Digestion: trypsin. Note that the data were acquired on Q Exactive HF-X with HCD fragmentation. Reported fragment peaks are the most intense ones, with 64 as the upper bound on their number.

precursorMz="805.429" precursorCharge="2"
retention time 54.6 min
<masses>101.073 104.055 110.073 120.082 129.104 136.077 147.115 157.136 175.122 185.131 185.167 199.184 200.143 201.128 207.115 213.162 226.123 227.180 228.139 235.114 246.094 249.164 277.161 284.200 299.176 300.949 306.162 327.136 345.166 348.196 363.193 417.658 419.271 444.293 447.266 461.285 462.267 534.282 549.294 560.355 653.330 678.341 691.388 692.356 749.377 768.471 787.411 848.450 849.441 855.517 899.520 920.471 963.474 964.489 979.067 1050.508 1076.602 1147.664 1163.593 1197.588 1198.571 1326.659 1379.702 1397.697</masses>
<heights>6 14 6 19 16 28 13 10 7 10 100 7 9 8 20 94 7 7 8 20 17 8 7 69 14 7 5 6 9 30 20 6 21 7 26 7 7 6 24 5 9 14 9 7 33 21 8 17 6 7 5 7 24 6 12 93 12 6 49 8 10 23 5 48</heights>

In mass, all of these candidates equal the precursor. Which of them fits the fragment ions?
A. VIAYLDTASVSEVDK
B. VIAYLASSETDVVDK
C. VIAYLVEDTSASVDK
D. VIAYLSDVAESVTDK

Answer: D
The b and y ions that match come to 9 for A, 9 for B, 9 for C and 15 for D.

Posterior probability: 0.99
Identified fragments: a_2 (185.167) | b_2 (213.162) | y_10 (1050.508) | b_3 (284.200) | y_11 (1163.593) | y_13 (1397.697) | y_7 (749.377) | int. IAY (348.196) | Y immonium (136.077) | b_4 (447.266) | y_9 (963.474) | y_5 (549.294) | y_12 (1326.659) | a_4 (419.271) | y_3 (363.193) | y_8 (848.450) | y_1-H2O (129.104) | y_6 (678.341) | y_1 (147.115) | int. IA-CO (157.136) | int. IA (185.131) | int. YL-CO (249.164) | int. LS (201.128) | y_4 (462.267) | int. YL (277.161) | int. IAYL (461.285) | b_5 (560.355)